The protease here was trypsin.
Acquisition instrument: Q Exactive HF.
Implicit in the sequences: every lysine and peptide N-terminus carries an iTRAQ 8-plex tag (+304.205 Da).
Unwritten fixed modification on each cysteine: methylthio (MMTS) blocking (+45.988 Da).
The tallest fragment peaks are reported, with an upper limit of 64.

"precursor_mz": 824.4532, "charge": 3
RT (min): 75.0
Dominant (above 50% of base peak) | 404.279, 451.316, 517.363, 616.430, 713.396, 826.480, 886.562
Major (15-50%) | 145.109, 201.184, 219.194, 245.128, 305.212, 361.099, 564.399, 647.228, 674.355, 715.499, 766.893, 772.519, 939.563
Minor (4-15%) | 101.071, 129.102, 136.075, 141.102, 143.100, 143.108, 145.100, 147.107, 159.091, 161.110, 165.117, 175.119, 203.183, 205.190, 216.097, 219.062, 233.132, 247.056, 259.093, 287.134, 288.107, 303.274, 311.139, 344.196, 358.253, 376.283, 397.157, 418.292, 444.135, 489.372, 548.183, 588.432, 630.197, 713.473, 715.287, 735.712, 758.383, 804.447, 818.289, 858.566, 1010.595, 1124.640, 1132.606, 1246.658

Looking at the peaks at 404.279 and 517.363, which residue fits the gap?
The peaks are 113.084 apart, matching leucine or isoleucine (L/I) with residue mass 113.084.

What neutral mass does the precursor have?
Take the m/z, subtract 1.00728, multiply what remains by 3, and you get 2470.338 Da.

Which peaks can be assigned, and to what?
451.316: y1, 564.399: y2, 713.396: y3, 826.480: y4, 939.563: y5, 1010.595: y6, 1124.640: y7, 404.279: b1, 517.363: b2, 616.430: b3, 715.499: b4, 772.519: b5, 886.562: b6, 1132.606: b8, 1246.658: b9, 376.283: a1, 489.372: a2, 588.432: a3, 858.566: a6, 216.097: int. NT, 219.062: int. PC-CO, 247.056: int. PC, 287.134: int. TNA, 361.099: int. NPC, 647.228: int. PCNTNA, 305.212: cleaved tag

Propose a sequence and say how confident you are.
VIVVGNPCNTNALICLK (confidence 0.99)